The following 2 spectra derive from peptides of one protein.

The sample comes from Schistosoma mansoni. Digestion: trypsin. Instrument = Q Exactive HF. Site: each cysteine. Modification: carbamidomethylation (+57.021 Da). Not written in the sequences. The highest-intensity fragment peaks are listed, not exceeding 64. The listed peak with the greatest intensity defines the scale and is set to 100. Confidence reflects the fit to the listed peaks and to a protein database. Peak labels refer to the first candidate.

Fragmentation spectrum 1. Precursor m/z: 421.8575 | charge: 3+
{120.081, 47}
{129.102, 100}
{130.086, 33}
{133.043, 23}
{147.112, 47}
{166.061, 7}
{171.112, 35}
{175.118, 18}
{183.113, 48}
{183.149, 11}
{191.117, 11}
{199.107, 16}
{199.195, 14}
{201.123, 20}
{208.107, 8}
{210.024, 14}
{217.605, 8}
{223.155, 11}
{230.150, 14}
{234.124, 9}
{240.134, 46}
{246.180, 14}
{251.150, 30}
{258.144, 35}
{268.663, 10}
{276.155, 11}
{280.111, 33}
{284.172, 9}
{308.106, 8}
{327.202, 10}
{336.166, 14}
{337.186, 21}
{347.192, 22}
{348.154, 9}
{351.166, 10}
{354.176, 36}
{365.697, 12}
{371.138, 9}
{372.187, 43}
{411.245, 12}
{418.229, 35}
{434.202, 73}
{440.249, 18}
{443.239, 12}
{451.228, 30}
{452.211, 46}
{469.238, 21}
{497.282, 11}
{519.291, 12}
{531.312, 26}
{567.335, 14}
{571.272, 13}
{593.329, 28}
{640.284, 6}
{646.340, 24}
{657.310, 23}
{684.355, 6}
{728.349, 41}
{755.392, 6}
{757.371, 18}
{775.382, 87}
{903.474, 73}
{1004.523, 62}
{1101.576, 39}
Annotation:
  147.112 y1
  284.172 y2
  497.282 y4
  657.310 y5
  728.349 y6
  129.102 y1-H2O
  130.086 y1-NH3
  640.284 y5-NH3
  371.138 b3-H2O
  201.123 a2
  120.081 imm F
  133.043 imm C(cam)
Likeliest peptide: EVCFACVNHK (near certain)
Probably mixed in: EKNPLPTKEDIAAEK/4 at m/z 421.48, with b2 258.144, y2 276.155, y3 347.192, b3 372.187, y4 418.229, b4 469.238, y5 531.312, y6 646.340, y7 775.382, y8 903.474, y9 1004.523, y10 1101.576

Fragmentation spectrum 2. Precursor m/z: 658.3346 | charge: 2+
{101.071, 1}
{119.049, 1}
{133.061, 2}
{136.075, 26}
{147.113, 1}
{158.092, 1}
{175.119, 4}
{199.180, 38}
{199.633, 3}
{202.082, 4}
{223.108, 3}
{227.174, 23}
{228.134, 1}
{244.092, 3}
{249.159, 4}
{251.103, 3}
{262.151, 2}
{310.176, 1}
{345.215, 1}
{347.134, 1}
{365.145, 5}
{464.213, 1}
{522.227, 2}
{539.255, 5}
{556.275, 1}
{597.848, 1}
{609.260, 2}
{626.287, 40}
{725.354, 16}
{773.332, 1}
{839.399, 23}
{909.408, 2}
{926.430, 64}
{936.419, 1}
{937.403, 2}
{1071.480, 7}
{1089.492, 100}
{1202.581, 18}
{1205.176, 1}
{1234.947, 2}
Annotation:
  175.119 y1
  262.151 y2
  539.255 y4
  626.287 y5
  725.354 y6
  839.399 y7
  926.430 y8
  1089.492 y9
  1202.581 y10
  227.174 b2
  158.092 y1-NH3
  522.227 y4-NH3
  609.260 y5-NH3
  909.408 y8-NH3
  1071.480 y9-H2O
  199.180 a2
  202.082 int(SN)
  223.108 int(YS-CO)
  251.103 int(YS)
  347.134 int(YSN-H2O)
  365.145 int(YSN)
  464.213 int(YSNV)
  136.075 imm Y
Likeliest peptide: ILYSNVSNYSR (near certain)

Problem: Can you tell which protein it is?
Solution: Clathrin heavy chain (A0A3Q0KQD5).